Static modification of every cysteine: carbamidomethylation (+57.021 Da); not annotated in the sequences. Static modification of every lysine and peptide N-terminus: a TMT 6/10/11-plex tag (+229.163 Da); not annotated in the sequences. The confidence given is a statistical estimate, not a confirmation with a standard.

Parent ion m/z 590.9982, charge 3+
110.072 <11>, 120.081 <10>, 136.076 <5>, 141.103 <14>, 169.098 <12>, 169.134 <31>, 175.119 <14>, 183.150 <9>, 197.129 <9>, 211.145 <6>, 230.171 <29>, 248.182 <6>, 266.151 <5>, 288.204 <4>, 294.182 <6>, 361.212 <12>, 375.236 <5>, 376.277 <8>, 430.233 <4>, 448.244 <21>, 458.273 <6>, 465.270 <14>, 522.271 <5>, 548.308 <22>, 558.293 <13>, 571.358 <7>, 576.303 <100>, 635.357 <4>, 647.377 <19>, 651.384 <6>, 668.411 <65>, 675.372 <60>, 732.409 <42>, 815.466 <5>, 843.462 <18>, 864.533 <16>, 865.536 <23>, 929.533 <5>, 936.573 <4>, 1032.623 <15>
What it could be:
* MSQVPAPVPLM[Oxidation]SLR 99%
Chemical formula: C75[13C]4H136N19[15N]O21S2
Monoisotopic mass: 1769.9735 Da
Mass error: -0.4 ppm
Cleavages seen: 11 of 13
From protein: Serine/arginine repetitive matrix protein 2 (SRRM2, Q9UQ35)
Measured neutral mass: 1769.973 Da
Peak labels: 141.10: internal-PA-CO | 169.10: internal-PA | 169.13: internal-VP-CO | 175.12: y1 | 183.15: internal-PL-CO | 197.13: internal-VP | 211.15: internal-PL | 230.17: cleaved tag | 266.15: internal-PAP | 288.20: y2 | 294.18: internal-PVP | 361.21: b1 | 375.24: y3 | 430.23: b2-H2O | 448.24: b2 | 458.27: y4-CH4SO | 522.27: y4 | 548.31: a3 | 558.29: b3-H2O | 571.36: y5-CH4SO | 576.30: b3 | 635.36: y5 | 647.38: a4 | 668.41: y6-CH4SO | 675.37: b4 | 732.41: y6 | 815.47: a6 | 843.46: b6 | 864.53: y8-CH4SO | 1032.62: y10-CH4SO

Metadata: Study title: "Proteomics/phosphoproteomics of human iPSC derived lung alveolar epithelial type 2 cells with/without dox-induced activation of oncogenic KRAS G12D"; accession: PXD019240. Sample source (organism): Homo sapiens. Sample conditions: strain: iPSC line with NKX2-1 GFP and SFTPC tdTomato reporters; material: iPSC-derived alveolar epithelial type 2 cells; genotype: doxycycline-inducible KRAS G12D in AAVS1; extract: whole proteome; tmt mix: doxycycline vs vehicle. Protein cleavage by trypsin. The instrument used was Q Exactive HF-X. Multiply charged fragments may be listed at their singly charged m/z, since the data were charge-deconvoluted.